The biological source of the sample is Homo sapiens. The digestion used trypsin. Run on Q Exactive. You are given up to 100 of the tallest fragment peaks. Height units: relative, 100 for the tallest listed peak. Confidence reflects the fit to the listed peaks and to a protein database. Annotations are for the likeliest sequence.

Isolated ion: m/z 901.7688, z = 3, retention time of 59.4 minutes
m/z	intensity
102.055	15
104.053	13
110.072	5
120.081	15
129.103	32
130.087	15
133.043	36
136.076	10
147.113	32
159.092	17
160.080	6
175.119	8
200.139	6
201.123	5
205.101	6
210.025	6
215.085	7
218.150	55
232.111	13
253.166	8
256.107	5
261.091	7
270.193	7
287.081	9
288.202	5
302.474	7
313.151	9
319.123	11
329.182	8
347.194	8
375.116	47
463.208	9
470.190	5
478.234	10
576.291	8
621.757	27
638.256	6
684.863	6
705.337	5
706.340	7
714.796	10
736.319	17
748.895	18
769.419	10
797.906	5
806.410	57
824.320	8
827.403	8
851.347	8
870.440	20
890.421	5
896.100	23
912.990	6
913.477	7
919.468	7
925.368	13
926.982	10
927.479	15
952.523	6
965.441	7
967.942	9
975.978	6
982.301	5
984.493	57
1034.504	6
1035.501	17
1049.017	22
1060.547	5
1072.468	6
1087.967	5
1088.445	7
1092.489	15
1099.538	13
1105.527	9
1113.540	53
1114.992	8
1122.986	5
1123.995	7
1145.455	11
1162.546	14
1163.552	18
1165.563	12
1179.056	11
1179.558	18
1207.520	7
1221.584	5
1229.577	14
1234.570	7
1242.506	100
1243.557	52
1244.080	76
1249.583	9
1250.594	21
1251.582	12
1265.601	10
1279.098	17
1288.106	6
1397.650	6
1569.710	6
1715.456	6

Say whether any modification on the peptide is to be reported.
None to report.

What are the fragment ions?
b_16²⁺ at 984.49; b_13²⁺ at 806.41; y_2 at 218.15; b_18²⁺ at 1113.54; y_1 at 147.11; y_1-H2O at 129.10; parent-NH3³⁺ at 896.10; b_17²⁺ at 1049.02; b_14²⁺ at 870.44; b_19²⁺ iso1 at 1179.56; b_12²⁺ at 748.90; y_6 at 736.32; b_21²⁺ at 1279.10; y_1-NH3 at 130.09; b_15²⁺ iso1 at 927.48; imm(E) at 102.06; y_9 at 1092.49; imm(M) at 104.05; b_19²⁺ at 1179.06; y_4 at 478.23; b_6 at 769.42; b_15²⁺ at 926.98; y_16²⁺ at 967.94; y_3 at 347.19; b_2-NH3 at 253.17; y_7 at 851.35; y_3-H2O at 329.18; b_9-NH3²⁺ at 576.29; internal-EM at 261.09; b_20-H2O²⁺ at 1234.57; y_10 at 1207.52; b_2 at 270.19; y_2-H2O at 200.14; b_16-NH3²⁺ at 975.98; b_11²⁺ at 684.86; y_2-NH3 at 201.12

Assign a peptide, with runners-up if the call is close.
LRQLEEERNSLQDQLDEEMEAK, probability 0.99

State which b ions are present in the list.
b2, b6, b11, b12, b13, b14, b15, b16, b17, b18, b19 and b21.

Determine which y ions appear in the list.
y1, y2, y3, y4, y6, y7, y9, y10 and y16.

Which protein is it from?
Myosin-11 (MYH11, P35749), residues 1338 to 1359.

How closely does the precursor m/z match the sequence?
Calc. m/z 901.7679, error +1.0 ppm.